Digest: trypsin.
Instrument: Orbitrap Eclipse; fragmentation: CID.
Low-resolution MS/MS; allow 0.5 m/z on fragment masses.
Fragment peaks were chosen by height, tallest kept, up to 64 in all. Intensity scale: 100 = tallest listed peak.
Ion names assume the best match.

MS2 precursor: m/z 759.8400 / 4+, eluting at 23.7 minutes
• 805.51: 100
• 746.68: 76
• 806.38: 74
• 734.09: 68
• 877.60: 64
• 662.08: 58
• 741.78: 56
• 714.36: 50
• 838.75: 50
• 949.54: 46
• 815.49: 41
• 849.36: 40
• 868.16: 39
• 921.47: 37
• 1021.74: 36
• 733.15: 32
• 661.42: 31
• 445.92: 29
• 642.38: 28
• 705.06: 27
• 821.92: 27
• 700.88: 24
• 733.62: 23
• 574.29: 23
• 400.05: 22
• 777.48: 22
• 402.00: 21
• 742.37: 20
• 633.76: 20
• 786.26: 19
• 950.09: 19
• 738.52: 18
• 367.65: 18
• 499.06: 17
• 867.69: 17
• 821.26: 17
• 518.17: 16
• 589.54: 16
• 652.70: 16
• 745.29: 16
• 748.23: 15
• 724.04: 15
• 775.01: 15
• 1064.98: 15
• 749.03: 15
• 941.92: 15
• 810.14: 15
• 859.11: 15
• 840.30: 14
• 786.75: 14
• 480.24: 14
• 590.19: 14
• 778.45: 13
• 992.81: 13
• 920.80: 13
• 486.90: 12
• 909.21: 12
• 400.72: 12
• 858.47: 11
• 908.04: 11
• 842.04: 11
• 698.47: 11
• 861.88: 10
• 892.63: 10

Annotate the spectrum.
400.05 = y4; 574.29 = y6; 661.42 = y7; 733.15 = y17++; 748.23 = y8; 786.26 = b17++; 805.51 = y9 or y19++; 821.26 = b7; 849.36 = y20++ or b19-H2O++; 858.47 = b19++; 877.60 = y21++; 920.80 = y22++; 949.54 = y23++; 1021.74 = y25++; 1064.98 = y26++

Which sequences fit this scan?
[TMTpro]-GGGGNSSSSGSGSGSGSGSPSTGSSGSSSSPGAR
Confidence: very strong

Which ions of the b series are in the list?
b7, b17 and b19.

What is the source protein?
Aspartyl/asparaginyl beta-hydroxylase (Asph, Q8BSY0), residues 9 to 42.